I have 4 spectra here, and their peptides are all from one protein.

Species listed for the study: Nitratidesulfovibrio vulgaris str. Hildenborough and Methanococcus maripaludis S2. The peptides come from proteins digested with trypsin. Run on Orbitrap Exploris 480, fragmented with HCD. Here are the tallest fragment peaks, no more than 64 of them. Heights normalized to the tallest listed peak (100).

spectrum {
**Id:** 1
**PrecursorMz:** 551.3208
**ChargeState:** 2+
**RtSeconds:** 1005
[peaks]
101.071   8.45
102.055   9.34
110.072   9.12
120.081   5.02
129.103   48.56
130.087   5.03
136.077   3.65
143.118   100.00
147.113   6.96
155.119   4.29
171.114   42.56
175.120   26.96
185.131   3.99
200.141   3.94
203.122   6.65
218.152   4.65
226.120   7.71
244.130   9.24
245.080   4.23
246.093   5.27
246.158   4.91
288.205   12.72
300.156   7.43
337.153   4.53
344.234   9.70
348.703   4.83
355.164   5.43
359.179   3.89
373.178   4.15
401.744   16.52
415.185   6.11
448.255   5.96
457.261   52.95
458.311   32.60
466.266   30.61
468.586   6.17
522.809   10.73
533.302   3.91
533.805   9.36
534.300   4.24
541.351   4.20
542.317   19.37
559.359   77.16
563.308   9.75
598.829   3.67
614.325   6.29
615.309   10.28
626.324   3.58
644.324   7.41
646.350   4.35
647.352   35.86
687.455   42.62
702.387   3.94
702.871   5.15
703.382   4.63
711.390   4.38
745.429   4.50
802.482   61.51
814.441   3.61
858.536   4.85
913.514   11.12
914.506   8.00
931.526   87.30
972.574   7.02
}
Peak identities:
- 175.120: y1
- 288.205: y2
- 458.311: y4
- 559.359: y5
- 687.455: y6
- 344.234: y6 2+
- 802.482: y7
- 401.744: y7 2+
- 931.526: y8
- 466.266: y8 2+
- 522.809: y9 2+
- 171.114: b2
- 300.156: b3
- 415.185: b4
- 644.324: b6
- 814.441: b8
- 541.351: y5-H2O
- 913.514: y8-H2O
- 914.506: y8-NH3
- 457.261: y8-H2O 2+
- 626.324: b6-H2O
- 143.118: a2
- 542.317: precursor-H2O 2+
- 244.130: internal-DK
- 245.080: internal-ED
- 102.055: E immonium
Assignment: GIEDKTGILR, almost certain

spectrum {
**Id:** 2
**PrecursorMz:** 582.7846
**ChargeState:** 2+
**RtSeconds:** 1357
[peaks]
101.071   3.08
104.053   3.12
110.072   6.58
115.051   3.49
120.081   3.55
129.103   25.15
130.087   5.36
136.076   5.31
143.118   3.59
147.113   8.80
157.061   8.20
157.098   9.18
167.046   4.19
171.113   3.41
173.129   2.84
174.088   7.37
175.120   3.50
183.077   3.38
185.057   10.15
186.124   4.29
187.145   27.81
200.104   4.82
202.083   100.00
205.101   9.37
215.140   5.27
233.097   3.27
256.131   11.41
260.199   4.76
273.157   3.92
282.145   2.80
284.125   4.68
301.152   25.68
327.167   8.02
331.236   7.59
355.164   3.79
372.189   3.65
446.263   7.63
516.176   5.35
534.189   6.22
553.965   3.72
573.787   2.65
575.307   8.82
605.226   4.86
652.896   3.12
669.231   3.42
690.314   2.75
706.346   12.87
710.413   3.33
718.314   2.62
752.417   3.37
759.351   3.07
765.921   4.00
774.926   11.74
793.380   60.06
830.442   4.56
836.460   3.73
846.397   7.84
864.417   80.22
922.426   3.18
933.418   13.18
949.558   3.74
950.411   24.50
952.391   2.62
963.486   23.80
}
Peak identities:
- 147.113: y1
- 260.199: y2
- 331.236: y3
- 446.263: y4
- 575.307: y5
- 706.346: y6
- 793.380: y7
- 864.417: y8
- 963.486: y9
- 202.083: b2
- 301.152: b3
- 372.189: b4
- 129.103: y1-H2O
- 130.087: y1-NH3
- 185.057: b2-NH3
- 284.125: b3-NH3
- 355.164: b4-NH3
- 174.088: a2
- 273.157: a3
- 143.118: internal-VA-CO
- 171.113: internal-VA
- 104.053: M immonium
Assignment: SNVASMEDALK, almost certain

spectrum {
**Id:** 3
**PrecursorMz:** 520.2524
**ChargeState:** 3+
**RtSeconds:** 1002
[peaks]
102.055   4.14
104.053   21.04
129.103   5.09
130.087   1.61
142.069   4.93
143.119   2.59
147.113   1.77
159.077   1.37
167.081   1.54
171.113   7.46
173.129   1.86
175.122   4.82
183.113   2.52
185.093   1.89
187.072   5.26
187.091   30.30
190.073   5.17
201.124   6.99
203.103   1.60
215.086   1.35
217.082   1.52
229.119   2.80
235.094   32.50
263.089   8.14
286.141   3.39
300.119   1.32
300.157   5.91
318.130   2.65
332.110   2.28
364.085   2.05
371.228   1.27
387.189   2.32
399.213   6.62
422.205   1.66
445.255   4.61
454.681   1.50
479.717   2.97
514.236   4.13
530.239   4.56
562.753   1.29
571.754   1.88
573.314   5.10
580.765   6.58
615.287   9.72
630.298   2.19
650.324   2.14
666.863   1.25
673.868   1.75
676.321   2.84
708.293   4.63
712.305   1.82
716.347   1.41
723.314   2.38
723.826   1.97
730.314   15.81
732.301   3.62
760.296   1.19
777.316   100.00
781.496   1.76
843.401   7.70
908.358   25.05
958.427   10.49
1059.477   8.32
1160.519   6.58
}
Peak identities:
- 175.122: y1
- 399.213: y3
- 514.236: y4
- 615.287: y5
- 730.314: y6
- 843.401: y7
- 422.205: y7 2+
- 958.427: y8
- 479.717: y8 2+
- 1059.477: y9
- 530.239: y9 2+
- 580.765: y10 2+
- 630.298: y11 2+
- 171.113: b2
- 300.157: b3
- 716.347: b7
- 712.305: y6-H2O
- 571.754: y10-H2O 2+
- 143.119: a2
- 286.141: internal-GEV
- 300.119: internal-TTD-H2O
- 318.130: internal-TTD
- 332.110: internal-DTD
- 387.189: internal-GEVT
- 102.055: E immonium
Assignment: LGEVTTDLDTDSHR, almost certain

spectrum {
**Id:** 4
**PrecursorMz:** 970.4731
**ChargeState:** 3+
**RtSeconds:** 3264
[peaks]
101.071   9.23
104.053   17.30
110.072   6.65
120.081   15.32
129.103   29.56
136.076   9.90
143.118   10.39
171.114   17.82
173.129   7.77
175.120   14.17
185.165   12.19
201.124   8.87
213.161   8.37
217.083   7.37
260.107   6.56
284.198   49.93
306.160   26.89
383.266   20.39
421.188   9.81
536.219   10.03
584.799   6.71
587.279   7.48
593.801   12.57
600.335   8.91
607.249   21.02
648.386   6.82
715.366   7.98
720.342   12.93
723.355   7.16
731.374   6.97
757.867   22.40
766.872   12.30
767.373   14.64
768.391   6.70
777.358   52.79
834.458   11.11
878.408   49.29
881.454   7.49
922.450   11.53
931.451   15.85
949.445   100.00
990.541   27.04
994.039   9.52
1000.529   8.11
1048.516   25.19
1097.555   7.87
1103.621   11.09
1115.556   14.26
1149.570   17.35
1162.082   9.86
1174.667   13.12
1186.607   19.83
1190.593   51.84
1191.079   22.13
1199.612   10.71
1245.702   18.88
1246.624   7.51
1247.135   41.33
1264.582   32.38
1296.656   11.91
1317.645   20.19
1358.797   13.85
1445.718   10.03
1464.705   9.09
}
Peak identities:
- 175.120: y1
- 306.160: y2
- 421.188: y3
- 536.219: y4
- 607.249: y5
- 720.342: y6
- 777.358: y7
- 878.408: y8
- 949.445: y9
- 1048.516: y10
- 1149.570: y11
- 1264.582: y12
- 1464.705: y14
- 1162.082: y22 2+
- 587.279: b6
- 715.366: b7
- 1000.529: b10
- 1115.556: b11
- 1186.607: b12
- 593.801: b12 2+
- 1317.645: b13
- 1445.718: b14
- 723.355: b14 2+
- 766.872: b15 2+
- 931.451: b18 2+
- 1246.624: y24-NH3 2+
- 768.391: b8-H2O
- 1097.555: b11-H2O
- 584.799: b12-H2O 2+
- 757.867: b15-H2O 2+
- 922.450: b18-H2O 2+
- 143.118: internal-VA-CO
- 171.114: internal-VA
- 173.129: internal-SL-CO
- 201.124: internal-SL
- 217.083: internal-DT
- 260.107: internal-MQ
- 101.071: Q immonium
- 104.053: M immonium
- 767.373: b15 2+ 13C
Assignment: EGVDSVKATLDAMQSLDTVATGLADDMR, almost certain

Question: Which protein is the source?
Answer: Methyl-accepting chemotaxis protein (DVU_0344, Q72F70, Nitratidesulfovibrio vulgaris).

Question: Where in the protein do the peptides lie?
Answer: LGEVTTDLDTDSHR (363-376), EGVDSVKATLDAMQSLDTVATGLADDMR (432-459), SNVASMEDALK (537-547), GIEDKTGILR (621-630).

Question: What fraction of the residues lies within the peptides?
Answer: 63 out of 642 residues (10%).